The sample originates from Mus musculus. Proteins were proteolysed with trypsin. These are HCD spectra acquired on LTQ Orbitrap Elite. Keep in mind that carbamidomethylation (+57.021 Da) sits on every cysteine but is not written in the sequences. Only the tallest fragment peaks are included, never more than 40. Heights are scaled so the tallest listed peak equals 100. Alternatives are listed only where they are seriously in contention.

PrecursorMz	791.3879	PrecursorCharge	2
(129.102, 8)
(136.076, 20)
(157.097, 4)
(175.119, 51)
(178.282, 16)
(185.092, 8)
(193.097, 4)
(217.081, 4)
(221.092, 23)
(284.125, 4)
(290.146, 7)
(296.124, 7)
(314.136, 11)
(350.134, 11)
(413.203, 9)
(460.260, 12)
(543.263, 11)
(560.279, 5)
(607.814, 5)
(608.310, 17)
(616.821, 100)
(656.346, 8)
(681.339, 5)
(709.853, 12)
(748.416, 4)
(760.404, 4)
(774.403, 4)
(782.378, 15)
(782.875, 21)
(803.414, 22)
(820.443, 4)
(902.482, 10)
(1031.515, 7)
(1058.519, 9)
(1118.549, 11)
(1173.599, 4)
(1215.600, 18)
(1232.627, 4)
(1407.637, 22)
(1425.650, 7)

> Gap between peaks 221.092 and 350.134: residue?
Observed difference: 129.042. Matching residue: glutamate (E). Residue mass: 129.043.

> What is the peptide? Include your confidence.
YGEPSEVFINRDR (confidence 99%)

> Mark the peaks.
y1 (175.119), y2 (290.146), y6 (820.443), y7++ (460.260), y10 (1232.627), y10++ (616.821), y11++ (681.339), y12++ (709.853), b2 (221.092), b3 (350.134), b12 (1407.637), y4-NH3 (543.263), y5-NH3 (656.346), y6-NH3 (803.414), y7-NH3 (902.482), y8-NH3 (1031.515), y9-NH3 (1118.549), y10-NH3 (1215.600), y10-H2O++ (607.814), y10-NH3++ (608.310), a2 (193.097), precursor-H2O++ (782.378), precursor-NH3++ (782.875), int(PS-CO) (157.097), int(PS) (185.092), int(SE) (217.081), int(GEP) (284.125), int(EPS-H2O) (296.124), int(EPS) (314.136), int(PSEV) (413.203), Y immonium (136.076)

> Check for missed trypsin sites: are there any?
Missed cleavages: 1; C-terminal to R11.

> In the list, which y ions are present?
y1, y2, y6, y7, y10, y11 and y12.

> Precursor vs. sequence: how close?
The theoretical m/z is 791.3864, which gives an error of +1.8 ppm.

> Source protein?
Paraspeckle component 1 (Pspc1, Q8R326), residues 104 to 116.